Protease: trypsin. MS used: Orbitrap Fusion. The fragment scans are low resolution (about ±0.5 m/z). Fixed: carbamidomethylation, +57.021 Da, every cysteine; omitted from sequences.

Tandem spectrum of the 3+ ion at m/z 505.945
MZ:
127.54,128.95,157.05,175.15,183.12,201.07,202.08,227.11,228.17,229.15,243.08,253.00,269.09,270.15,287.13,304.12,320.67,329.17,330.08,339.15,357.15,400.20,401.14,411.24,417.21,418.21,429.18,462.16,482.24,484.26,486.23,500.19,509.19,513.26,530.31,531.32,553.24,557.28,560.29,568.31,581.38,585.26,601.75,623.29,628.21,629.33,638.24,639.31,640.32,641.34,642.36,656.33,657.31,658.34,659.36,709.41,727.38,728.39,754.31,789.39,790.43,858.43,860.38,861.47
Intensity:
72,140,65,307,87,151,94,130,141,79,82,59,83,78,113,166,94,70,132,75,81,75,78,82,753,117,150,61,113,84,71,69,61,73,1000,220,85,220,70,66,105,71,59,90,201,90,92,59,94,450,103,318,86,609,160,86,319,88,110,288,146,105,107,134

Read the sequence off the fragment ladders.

In neutral form, the 3+ precursor at m/z 505.945 has a mass of 1514.813 Da.

The y series is read from the C-terminus and starts from water plus a proton (19.018):
y1 175.15: +156.13 = R
y2 304.12: +128.97 = E
y3 417.21: +113.09 = L/I
y4 530.31: +113.10 = L/I
y5 658.34: +128.03 = K/Q
y6 789.39: +131.05 = M
y7 860.38: +70.99 = A
Beyond the last y ion, up to the whole peptide (MH+): 655.44 = a gap (residues unknown)

Reading the b ions from the N-terminus, with a proton (1.007) as the start:
b2 228.17: +227.16 = a gap consistent with A + R, or K/Q + V, or L/I + N
b ion 557.28: +329.11 = a gap (residues unknown)
b ion 656.33: +99.05 = V
b ion 727.38: +71.05 = A
b ion 858.43: +131.05 = M

Partial sequence: {227.16}{329.11}VAM(K/Q)LLER. L stands for leucine or isoleucine, which have the same mass.

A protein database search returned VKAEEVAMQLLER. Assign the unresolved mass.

- VK: calculated 227.163, observed 227.16
- AEE: calculated 329.122, observed 329.11
Calculated mass 1514.813 Da; observed 1514.813 Da.

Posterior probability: 98%
Assigned peaks:
| m/z | ion |
|---|---|
| 530.31 | y4 |
| 417.21 | y3 |
| 658.34 | y5 |
| 641.34 | y5-NH3 |
| 727.38 | b7 |
| 656.33 | b6 |
| 175.15 | y1 |
| 789.39 | y6 |
| 557.28 | b5 |
| 531.32 | y4 isotope |
| 304.12 | y2 |
| 659.36 | y5 isotope |
| 790.43 | y6 isotope |
| 228.17 | b2 |
| 418.21 | y3 isotope |
| 287.13 | y2-NH3 |
| 860.38 | y7 |
| 858.43 | b8 |
| 642.36 | y5-NH3 isotope |
| 640.32 | y5-H2O |
| 728.39 | b7 isotope |
| 657.31 | b6 isotope |
| 411.24 | b4-NH3 |
| 513.26 | y4-NH3 |
| 157.05 | y1-H2O |